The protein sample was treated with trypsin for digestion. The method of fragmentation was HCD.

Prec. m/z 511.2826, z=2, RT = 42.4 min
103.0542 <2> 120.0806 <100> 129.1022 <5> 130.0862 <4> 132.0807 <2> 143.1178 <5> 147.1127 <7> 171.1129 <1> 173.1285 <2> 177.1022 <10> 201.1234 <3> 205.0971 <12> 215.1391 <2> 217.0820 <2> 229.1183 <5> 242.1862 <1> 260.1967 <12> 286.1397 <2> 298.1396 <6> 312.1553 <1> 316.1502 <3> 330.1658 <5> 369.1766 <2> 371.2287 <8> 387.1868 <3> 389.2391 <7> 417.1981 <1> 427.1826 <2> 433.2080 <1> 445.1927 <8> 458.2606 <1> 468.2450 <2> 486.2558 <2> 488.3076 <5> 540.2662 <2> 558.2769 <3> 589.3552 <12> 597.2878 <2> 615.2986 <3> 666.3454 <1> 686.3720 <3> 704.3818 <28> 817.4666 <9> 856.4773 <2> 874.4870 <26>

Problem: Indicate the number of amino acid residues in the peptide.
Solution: The peptide is 9 residues long.

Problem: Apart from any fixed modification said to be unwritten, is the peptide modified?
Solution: No, nothing to report.

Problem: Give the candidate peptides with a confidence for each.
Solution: FGIDTVELK
Confidence in the match: 99%
Lower-ranked matches: nothing close

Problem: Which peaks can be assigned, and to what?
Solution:
mz,ion
147.11,y1
260.20,y2
389.24,y3
488.31,y4
589.36,y5
704.38,y6
817.47,y7
874.49,y8
205.10,b2
433.21,b4
129.10,y1-18
130.09,y1-17
242.19,y2-18
371.23,y3-18
686.37,y6-18
856.48,y8-18
177.10,a2
143.12,int GI-28
171.11,int GI
173.13,int TV-28
201.12,int TV
217.08,int DT
229.12,int ID
286.14,int GID
298.14,int DTV-18
312.16,int IDT-18
316.15,int DTV
330.17,int IDT
387.19,int GIDT
445.19,int DTVE
120.08,imm. F

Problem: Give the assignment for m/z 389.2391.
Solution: The peak at m/z 389.2391 is y3: the last 3 residues (ELK), charge 1+.

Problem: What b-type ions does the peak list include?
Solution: b2 and b4.

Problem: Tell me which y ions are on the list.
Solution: y1, y2, y3, y4, y5, y6, y7 and y8.

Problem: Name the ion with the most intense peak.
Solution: mz=120.0806; ion=imm. F; description=the immonium ion of phenylalanine